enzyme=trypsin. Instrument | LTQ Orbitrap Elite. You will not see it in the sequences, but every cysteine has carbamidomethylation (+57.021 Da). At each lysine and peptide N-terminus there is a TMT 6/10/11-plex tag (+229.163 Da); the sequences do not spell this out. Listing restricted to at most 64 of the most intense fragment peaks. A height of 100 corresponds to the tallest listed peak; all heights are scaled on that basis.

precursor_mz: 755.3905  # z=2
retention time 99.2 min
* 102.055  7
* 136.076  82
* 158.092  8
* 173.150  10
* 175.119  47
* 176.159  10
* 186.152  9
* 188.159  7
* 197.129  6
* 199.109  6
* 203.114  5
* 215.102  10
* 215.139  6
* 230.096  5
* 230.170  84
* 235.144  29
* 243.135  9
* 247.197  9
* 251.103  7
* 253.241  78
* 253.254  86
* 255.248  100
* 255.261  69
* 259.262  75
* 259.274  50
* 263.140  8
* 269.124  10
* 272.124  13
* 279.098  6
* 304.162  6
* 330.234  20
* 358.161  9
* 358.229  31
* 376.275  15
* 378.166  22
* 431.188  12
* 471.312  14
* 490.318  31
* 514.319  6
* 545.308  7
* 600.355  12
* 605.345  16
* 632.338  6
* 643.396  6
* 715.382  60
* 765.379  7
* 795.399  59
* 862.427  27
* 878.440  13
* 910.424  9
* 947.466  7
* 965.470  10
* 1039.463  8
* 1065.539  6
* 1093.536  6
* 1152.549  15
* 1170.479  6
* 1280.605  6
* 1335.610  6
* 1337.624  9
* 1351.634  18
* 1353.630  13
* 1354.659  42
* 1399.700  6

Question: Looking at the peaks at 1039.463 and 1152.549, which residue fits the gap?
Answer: For a gap of 113.086, the match is leucine or isoleucine (L/I), with residue mass 113.084.

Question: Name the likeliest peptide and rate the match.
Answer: QLEDYSQLER - 0.99

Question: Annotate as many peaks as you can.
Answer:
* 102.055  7 [imm E]
* 136.076  82 [imm Y]
* 158.092  8 [y1-NH3+]
* 173.150  10 [?]
* 175.119  47 [y1+]
* 176.159  10 [?]
* 186.152  9 [?]
* 188.159  7 [?]
* 197.129  6 [?]
* 199.109  6 [?]
* 203.114  5 [?]
* 215.102  10 [?]
* 215.139  6 [?]
* 230.096  5 [?]
* 230.170  84 [whole tag]
* 235.144  29 [?]
* 243.135  9 [?]
* 247.197  9 [?]
* 251.103  7 [?]
* 253.241  78 [?]
* 253.254  86 [?]
* 255.248  100 [?]
* 255.261  69 [?]
* 259.262  75 [?]
* 259.274  50 [?]
* 263.140  8 [?]
* 269.124  10 [?]
* 272.124  13 [?]
* 279.098  6 [?]
* 304.162  6 [y2+]
* 330.234  20 [a1+]
* 358.161  9 [internal LED]
* 358.229  31 [b1+]
* 376.275  15 [?]
* 378.166  22 [?]
* 431.188  12 [?]
* 471.312  14 [b2+]
* 490.318  31 [?]
* 514.319  6 [?]
* 545.308  7 [y4+]
* 600.355  12 [b3+]
* 605.345  16 [?]
* 632.338  6 [y5+]
* 643.396  6 [?]
* 715.382  60 [b4+]
* 765.379  7 [?]
* 795.399  59 [y6+]
* 862.427  27 [?]
* 878.440  13 [b5+]
* 910.424  9 [y7+]
* 947.466  7 [b6-H2O+]
* 965.470  10 [b6+]
* 1039.463  8 [y8+]
* 1065.539  6 [a7+]
* 1093.536  6 [b7+]
* 1152.549  15 [y9+]
* 1170.479  6 [?]
* 1280.605  6 [?]
* 1335.610  6 [?]
* 1337.624  9 [?]
* 1351.634  18 [?]
* 1353.630  13 [?]
* 1354.659  42 [?]
* 1399.700  6 [?]

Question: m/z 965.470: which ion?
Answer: The peak at m/z 965.470 is assigned to b6+, which represents the first 6 residues (QLEDYS), charge 1+.

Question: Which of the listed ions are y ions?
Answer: y1, y2, y4, y5, y6, y7, y8 and y9.

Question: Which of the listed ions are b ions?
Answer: b1, b2, b3, b4, b5, b6 and b7.

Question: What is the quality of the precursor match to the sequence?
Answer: The calculated m/z comes out at 755.3910, for an error of -0.6 ppm.